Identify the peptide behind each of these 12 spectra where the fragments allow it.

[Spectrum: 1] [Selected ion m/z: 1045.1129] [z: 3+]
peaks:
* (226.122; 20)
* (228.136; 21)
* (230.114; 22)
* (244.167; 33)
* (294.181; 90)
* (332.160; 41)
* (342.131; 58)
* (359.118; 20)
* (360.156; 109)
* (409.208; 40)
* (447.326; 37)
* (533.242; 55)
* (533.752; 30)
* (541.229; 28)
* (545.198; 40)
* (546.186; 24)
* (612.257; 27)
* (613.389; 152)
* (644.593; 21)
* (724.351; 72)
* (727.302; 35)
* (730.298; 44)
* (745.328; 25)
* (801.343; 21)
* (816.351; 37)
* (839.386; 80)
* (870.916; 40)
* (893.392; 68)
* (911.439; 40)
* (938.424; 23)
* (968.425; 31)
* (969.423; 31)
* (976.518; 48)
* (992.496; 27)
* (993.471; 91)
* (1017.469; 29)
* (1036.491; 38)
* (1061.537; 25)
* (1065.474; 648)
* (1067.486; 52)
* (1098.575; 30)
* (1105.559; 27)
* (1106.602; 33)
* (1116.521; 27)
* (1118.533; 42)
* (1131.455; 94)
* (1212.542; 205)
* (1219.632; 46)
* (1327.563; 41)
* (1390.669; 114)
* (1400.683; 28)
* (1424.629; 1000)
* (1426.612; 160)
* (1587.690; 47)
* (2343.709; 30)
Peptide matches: {"AGDDWSIALNDGSGDAYPDFPEDSEVDFK with an M+1 precursor": "high, 95%"}
Monoisotopic mass: 3131.3156 Da
Source protein: Peptidyl-prolyl cis-trans isomerase D (ppid, Q6IQL7)
Peaks accounted for: 294.181: y2; 409.208: y3; 724.351: y6; 839.386: y7; 968.425: y8; 1065.474: y9; 533.242: y9(2+); 1212.542: y10; 1327.563: y11; 1424.629: y12; 1587.690: y13; 359.118: b4; 545.198: b5; 745.328: b7; 816.351: b8; 727.302: b7-18; 911.439: b9-18; 228.136: int LN; 332.160: int AYP; 342.131: int PED; 360.156: int PDF; 969.423: y8+i

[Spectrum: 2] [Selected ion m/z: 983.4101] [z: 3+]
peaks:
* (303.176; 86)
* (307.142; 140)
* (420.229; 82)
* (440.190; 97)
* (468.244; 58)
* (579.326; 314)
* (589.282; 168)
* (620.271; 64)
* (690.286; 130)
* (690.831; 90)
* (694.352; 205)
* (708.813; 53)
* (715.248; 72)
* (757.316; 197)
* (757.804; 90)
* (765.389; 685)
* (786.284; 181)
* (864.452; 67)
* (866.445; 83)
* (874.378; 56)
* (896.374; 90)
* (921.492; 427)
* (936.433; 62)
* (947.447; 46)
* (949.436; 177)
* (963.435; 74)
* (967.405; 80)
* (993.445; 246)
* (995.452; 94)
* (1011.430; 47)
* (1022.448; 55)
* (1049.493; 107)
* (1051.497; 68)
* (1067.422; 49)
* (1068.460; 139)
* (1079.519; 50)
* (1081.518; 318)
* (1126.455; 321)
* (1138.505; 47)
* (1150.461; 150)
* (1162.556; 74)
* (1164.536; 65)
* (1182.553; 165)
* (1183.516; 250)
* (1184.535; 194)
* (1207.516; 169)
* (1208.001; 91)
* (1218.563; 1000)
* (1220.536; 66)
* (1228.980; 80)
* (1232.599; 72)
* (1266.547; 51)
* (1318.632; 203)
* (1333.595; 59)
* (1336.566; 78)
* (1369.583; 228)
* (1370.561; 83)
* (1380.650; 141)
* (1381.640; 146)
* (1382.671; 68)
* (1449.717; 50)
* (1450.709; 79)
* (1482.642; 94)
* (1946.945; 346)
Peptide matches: {"GFVEC[Carbamidomethyl]C[Carbamidomethyl]SNLTWC[Carbamidomethyl]TN[Deamidated]PQGC[Carbamidomethyl]DQILC[Carbamidomethyl]K": "high, 90%"}
Monoisotopic mass: 2947.2067 Da
Source protein: Cullin-9 isoform X1 (cul9, A0AC58H3W0)
Peaks accounted for: 307.142: y2; 420.229: y3; 936.433: y7; 993.445: y8; 1218.563: y10; 1333.595: y11; 1067.422: b9; 708.813: y12-18(2+); 1150.461: b10-18; 1336.566: b11-18

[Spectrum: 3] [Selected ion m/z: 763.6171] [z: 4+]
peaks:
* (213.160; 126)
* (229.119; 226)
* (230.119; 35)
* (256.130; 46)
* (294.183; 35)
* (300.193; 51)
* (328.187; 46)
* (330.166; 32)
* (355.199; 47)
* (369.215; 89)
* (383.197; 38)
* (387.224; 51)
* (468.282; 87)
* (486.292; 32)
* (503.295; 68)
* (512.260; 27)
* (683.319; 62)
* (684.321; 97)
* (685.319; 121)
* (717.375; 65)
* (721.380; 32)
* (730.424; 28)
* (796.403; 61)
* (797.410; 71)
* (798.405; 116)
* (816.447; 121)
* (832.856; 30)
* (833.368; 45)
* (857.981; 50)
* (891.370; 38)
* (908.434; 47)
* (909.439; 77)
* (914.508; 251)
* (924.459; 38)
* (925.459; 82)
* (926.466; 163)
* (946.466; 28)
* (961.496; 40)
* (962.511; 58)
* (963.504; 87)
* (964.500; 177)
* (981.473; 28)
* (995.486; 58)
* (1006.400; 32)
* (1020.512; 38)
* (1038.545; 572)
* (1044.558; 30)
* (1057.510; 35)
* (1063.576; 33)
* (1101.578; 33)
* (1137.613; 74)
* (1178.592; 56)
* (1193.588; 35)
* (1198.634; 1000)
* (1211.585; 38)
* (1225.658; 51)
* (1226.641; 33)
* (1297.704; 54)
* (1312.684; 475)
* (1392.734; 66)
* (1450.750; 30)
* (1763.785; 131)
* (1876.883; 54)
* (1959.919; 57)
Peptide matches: {"HNHGFMWNEH[Carbamidomethyl]LGFVLTC[Carbamidomethyl]PSNLGTGLR": "very low, 10%", "HNH[Carbamidomethyl]GFMWNEHLGFVLTC[Carbamidomethyl]PSNLGTGLR": "very low, 10%", "H[Carbamidomethyl]NHGFMWNEHLGFVLTC[Carbamidomethyl]PSNLGTGLR": "very low, 10%", "HNHGFM[Carbamidomethyl]WNEHLGFVLTC[Carbamidomethyl]PSNLGTGLR": "very low, 5%"}
Peaks accounted for, taking the likeliest candidate: 503.295: y5; 730.424: y7; 914.508: y9; 796.403: y15(2+); 832.856: b13(2+); 1763.785: b14; 1876.883: b15; 1057.510: y10-17; 1006.400: b8-18; 1959.919: b16-18

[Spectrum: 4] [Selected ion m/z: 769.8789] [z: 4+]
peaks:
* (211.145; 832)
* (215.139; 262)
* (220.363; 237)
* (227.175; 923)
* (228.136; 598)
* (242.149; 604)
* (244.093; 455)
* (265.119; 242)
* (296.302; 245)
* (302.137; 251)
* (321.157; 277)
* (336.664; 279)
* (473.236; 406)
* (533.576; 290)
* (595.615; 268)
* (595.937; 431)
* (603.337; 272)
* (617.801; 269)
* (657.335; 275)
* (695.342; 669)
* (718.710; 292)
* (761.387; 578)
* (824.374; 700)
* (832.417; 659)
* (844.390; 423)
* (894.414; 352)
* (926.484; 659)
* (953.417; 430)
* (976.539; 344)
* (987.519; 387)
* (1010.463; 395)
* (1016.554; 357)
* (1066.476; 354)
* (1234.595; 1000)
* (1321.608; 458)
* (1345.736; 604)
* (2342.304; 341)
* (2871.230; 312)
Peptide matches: {"LLPLEETYLFHDFHSPALEEADFQSK": "low, 60%"}
Peaks accounted for: 695.342: y6; 824.374: y7; 953.417: y8; 1234.595: y11; 617.801: y11(2+); 1321.608: y12; 227.175: b2

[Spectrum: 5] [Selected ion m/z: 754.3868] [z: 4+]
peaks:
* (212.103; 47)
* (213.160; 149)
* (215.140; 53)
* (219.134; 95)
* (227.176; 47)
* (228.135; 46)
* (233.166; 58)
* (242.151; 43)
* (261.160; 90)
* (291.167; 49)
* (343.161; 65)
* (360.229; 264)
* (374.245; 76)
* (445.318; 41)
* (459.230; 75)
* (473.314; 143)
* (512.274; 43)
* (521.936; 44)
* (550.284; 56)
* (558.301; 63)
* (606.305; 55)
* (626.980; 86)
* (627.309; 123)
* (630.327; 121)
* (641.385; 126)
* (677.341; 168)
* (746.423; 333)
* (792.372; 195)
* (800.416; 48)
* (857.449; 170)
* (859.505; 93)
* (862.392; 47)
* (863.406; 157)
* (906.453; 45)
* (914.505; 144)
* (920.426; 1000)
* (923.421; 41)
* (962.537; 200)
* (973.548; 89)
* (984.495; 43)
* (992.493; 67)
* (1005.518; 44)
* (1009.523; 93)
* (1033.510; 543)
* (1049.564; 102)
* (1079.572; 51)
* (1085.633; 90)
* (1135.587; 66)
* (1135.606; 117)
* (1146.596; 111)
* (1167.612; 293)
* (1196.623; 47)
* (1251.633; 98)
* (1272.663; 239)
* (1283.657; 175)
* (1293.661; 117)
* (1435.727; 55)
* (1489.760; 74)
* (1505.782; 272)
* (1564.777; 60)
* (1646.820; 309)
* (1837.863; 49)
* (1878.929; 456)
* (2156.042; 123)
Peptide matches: {"GRPEAH[Carbamidomethyl]FALVHYAGTVDYNISNWLVK": "very low, 20%", "[Carbamidomethyl]-GRPEAHFALVHYAGTVDYNISNWLVK": "very low, 5%"}
Peaks accounted for, taking the likeliest candidate: 746.423: y6; 859.505: y7; 973.548: y8; 1251.633: y10; 627.309: y16(3+); 1135.606: b10; 1272.663: b11; 1435.727: b12; 521.936: b14(3+); 1878.929: b17; 626.980: b17(3+); 2156.042: b19; 1146.596: y20-18(2+); 212.103: b4-17(2+); 1646.820: b15-18; 1005.518: precursor(3+)

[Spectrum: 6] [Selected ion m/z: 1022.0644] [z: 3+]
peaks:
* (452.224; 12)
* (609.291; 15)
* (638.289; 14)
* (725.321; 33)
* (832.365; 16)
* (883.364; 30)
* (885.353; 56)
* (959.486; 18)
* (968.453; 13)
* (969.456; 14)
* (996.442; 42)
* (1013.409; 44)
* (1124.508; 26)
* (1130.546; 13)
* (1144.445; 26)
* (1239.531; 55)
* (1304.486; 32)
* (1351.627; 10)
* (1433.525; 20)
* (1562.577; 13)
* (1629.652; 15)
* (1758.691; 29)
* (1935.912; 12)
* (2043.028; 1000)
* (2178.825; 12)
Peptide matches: {"RWEHC[Carbamidomethyl]NIQDC[Carbamidomethyl]TEEC[Carbamidomethyl]MQC[Carbamidomethyl]SGENYR with an M+2 precursor": "very high, 99%"}
Monoisotopic mass: 3061.1630 Da
Source protein: Plasminogen (plg, F1Q890)
Peaks accounted for: 452.224: y3; 638.289: y5; 725.321: y6; 885.353: y7; 1013.409: y8; 1144.445: y9; 1304.486: y10; 1433.525: y11; 1562.577: y12; 609.291: b4; 883.364: b6; 996.442: b7; 1124.508: b8; 1239.531: b9; 1629.652: b12; 1758.691: b13; 968.453: a7; 969.456: a7+i

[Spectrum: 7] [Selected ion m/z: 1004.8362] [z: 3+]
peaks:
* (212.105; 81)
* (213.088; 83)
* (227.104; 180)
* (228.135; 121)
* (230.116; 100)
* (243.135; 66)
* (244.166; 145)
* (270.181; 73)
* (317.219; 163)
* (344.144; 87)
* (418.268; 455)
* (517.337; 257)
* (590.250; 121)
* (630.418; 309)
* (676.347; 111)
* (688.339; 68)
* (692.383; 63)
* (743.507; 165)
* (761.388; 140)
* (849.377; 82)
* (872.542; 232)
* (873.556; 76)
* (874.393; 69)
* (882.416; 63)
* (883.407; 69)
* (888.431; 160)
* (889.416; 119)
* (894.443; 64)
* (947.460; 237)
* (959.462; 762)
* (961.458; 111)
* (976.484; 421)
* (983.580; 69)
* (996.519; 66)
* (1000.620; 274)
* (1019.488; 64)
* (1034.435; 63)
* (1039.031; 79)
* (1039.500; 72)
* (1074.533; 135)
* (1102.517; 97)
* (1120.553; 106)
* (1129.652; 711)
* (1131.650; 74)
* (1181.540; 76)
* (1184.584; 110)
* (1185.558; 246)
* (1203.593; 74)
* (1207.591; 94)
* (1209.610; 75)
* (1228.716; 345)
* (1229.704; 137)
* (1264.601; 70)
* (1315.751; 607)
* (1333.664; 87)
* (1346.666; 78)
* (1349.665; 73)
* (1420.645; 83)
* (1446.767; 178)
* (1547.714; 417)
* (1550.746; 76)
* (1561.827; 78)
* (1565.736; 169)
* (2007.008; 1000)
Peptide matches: {"[Acetyl]-QTAP[Oxidation]IHAEAPEFTDMSVEQEILVTGIK": "low, 40%"}
Peaks accounted for: 317.219: y3; 418.268: y4; 517.337: y5; 630.418: y6; 743.507: y7; 872.542: y8; 1000.620: y9; 1129.652: y10; 1228.716: y11; 1315.751: y12; 1446.767: y13; 1561.827: y14; 1074.533: b10; 849.377: b15(2+); 983.580: y9-17; 688.339: b6-18; 888.431: b8-18; 889.416: b8-17; 959.462: b9-18; 1185.558: b11-18; 227.104: int PE; 243.135: int EI; 590.250: int PEFTD

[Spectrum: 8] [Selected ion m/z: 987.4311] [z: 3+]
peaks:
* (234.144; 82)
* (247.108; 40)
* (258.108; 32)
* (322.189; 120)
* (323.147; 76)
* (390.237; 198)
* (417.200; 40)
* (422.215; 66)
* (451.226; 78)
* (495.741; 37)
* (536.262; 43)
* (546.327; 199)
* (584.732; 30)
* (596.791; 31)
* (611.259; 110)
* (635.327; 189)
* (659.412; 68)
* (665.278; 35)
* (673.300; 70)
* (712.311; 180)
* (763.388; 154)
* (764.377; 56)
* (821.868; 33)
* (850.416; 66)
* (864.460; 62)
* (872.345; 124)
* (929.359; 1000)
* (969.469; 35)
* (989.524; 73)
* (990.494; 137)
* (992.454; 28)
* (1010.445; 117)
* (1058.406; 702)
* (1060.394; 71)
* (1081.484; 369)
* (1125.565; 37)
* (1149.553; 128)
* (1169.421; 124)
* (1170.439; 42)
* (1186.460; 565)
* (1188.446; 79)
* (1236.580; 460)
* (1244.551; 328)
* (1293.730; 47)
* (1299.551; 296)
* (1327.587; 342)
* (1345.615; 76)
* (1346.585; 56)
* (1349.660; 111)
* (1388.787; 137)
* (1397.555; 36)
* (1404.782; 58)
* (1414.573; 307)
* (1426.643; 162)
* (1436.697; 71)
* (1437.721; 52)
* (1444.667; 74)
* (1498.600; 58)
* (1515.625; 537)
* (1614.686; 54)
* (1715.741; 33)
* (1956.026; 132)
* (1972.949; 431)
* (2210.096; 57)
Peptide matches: {"ANHVNVQSC[Carbamidomethyl]AYTVTDLQEGC[Carbamidomethyl]TC[Carbamidomethyl]EFR with an M+1 precursor": "very high, 99%"}
Monoisotopic mass: 2958.2695 Da
Source protein: Titin isoform X1 (ttn.2, A0AC58GHF7)
Peaks accounted for: 322.189: y2; 451.226: y3; 611.259: y4; 712.311: y5; 872.345: y6; 929.359: y7; 1058.406: y8; 1186.460: y9; 1299.551: y10; 1414.573: y11; 1515.625: y12; 1614.686: y13; 1715.741: y14; 323.147: b3; 422.215: b4; 536.262: b5; 635.327: b6; 763.388: b7; 850.416: b8; 1010.445: b9; 1081.484: b10; 1244.551: b11; 1345.615: b12; 673.300: b12(2+); 1444.667: b13; 1169.421: y9-17; 584.732: y9-18(2+); 1397.555: y11-17; 1498.600: y12-17; 417.200: b8-17(2+); 992.454: b9-18; 1327.587: b12-18; 1426.643: b13-18; 821.868: b15-18(2+); 258.108: int QE

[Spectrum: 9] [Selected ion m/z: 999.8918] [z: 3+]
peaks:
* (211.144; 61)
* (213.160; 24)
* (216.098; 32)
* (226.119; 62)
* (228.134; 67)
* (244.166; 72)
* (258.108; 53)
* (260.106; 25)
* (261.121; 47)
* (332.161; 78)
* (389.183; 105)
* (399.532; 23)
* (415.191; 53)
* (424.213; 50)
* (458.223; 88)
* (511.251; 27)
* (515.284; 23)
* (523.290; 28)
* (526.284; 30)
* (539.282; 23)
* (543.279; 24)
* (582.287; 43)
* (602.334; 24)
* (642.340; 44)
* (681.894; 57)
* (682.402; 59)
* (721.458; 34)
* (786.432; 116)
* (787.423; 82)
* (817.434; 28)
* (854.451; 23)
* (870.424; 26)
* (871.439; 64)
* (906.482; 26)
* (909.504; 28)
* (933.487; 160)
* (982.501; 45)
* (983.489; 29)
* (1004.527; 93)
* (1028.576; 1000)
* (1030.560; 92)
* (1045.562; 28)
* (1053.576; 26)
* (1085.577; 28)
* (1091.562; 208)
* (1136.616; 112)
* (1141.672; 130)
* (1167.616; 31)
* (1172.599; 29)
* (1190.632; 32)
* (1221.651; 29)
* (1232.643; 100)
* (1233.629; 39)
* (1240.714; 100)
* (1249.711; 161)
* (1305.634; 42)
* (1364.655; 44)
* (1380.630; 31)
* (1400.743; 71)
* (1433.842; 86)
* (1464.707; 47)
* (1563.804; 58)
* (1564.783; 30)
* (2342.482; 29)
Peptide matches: {"LSVGADVAPVVQILAYC[Carbamidomethyl]VLPSEIVIAGSR with an M+1 precursor": "high, 90%"}
Monoisotopic mass: 2995.6416 Da
Source protein: Alpha-2-macroglobulin-P isoform X1 (a2m2a, A0A8M1QHK3)
Peaks accounted for: 1028.576: y10; 1141.672: y11; 1240.714: y12; 1400.743: y13; 1563.804: y14; 543.279: b6; 642.340: b7; 909.504: b10; 1136.616: b12; 1249.711: b13; 1433.842: b15; 515.284: a6; 216.098: int AGS; 228.134: int VGA; 526.284: int PSEIV

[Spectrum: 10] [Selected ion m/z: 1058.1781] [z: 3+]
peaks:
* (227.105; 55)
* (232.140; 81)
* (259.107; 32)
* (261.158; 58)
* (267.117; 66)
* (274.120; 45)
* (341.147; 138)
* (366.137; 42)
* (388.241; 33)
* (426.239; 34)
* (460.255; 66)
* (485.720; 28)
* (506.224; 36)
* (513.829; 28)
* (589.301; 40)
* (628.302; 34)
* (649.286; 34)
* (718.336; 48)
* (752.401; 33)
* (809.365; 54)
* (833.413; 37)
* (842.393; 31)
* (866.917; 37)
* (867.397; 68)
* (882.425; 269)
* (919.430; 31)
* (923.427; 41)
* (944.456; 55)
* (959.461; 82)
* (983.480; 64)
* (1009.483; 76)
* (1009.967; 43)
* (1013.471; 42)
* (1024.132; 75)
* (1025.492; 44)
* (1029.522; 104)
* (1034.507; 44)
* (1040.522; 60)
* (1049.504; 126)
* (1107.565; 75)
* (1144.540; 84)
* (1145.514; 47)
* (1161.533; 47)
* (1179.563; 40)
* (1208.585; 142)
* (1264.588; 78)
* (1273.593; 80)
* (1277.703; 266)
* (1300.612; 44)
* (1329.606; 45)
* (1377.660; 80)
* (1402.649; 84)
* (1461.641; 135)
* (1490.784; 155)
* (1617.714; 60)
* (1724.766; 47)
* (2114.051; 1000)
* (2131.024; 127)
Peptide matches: {"AASGNLNQGDIITAIDGVSTEGM[Oxidation]THLEAQNK with an M+1 precursor": "high, 85%"}
Monoisotopic mass: 3170.5150 Da
Source protein: LIM domain-binding protein 3b isoform X1 (ldb3b, A0A8M2B2Z1)
Peaks accounted for: 261.158: y2; 460.255: y4; 589.301: y5; 1144.540: y10; 1273.593: y11; 1461.641: y13; 809.365: y15(2+); 923.427: y17(2+); 1009.483: y19(2+); 2131.024: y20; 1208.585: y23(2+); 628.302: b7; 1377.660: y26-17(2+)

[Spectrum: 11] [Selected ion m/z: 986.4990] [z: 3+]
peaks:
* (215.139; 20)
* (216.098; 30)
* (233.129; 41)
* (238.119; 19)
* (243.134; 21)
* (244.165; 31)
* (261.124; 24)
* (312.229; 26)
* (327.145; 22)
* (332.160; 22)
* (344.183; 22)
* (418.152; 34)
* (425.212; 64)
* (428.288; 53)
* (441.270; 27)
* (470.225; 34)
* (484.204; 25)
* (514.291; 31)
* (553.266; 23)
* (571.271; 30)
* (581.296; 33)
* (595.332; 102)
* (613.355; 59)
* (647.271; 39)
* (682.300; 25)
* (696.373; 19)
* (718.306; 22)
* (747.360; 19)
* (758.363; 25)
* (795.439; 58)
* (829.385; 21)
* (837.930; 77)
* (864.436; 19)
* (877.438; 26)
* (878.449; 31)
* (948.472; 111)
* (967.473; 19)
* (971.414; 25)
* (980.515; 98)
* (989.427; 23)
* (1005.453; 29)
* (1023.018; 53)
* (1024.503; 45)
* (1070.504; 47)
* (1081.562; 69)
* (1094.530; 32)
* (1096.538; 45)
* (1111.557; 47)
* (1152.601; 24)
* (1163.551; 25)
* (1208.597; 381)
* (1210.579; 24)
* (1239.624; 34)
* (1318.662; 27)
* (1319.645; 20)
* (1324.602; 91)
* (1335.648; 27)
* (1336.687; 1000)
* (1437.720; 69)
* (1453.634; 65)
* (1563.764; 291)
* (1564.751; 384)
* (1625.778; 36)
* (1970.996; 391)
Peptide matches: {"VVLETAPEGAEYASTTPSATGQSLGLSYR with an M+2 precursor": "high, 90%"}
Monoisotopic mass: 2954.4509 Da
Source protein: Pigment epithelium-derived factor precursor (serpinf1, Q66I20)
Peaks accounted for: 425.212: y3; 795.439: y7; 980.515: y9; 1081.562: y10; 1152.601: y11; 1239.624: y12; 1336.687: y13; 1437.720: y14; 312.229: b3; 441.270: b4; 613.355: b6; 1096.538: b11; 1318.662: y13-18; 1319.645: y13-17; 1163.551: y23-17(2+); 878.449: b9-18; 344.183: int LET; 484.204: int PEGAE; 647.271: int PEGAEY

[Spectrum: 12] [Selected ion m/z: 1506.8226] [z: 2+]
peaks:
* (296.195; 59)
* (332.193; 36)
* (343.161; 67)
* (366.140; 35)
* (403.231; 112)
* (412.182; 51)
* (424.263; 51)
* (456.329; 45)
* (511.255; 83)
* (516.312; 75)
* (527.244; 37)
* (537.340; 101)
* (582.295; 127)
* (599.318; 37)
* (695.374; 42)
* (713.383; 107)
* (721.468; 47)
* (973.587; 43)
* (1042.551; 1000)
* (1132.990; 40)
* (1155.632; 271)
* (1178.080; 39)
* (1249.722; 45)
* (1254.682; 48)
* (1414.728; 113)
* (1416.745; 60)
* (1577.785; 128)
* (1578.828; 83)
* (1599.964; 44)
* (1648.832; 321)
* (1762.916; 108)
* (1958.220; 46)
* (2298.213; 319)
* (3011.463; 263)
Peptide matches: {"LSVGADVAPVVQILAYC[Carbamidomethyl]VLPSENVIAANK with an M+2 precursor": "high, 90%"}
Monoisotopic mass: 3009.6209 Da
Source protein: Alpha-2 macroglobulin-like protein (a2m2e, B8QSI4)
Peaks accounted for: 332.193: y3; 403.231: y4; 516.312: y5; 1042.551: y10; 1155.632: y11; 1254.682: y12; 1414.728: y13; 1577.785: y14; 1648.832: y15; 2298.213: y21; 713.383: b8; 1249.722: b13; 695.374: b8-18; 296.195: int PVV; 343.161: int ENV; 527.244: int PSENV; 537.340: int PVVQI

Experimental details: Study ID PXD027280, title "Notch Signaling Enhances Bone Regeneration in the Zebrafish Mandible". Source species: Danio rerio. enzyme=trypsin. The instrument used was Q Exactive HF. Where isotope peaks gave a fragment's charge, it was converted to its singly charged m/z.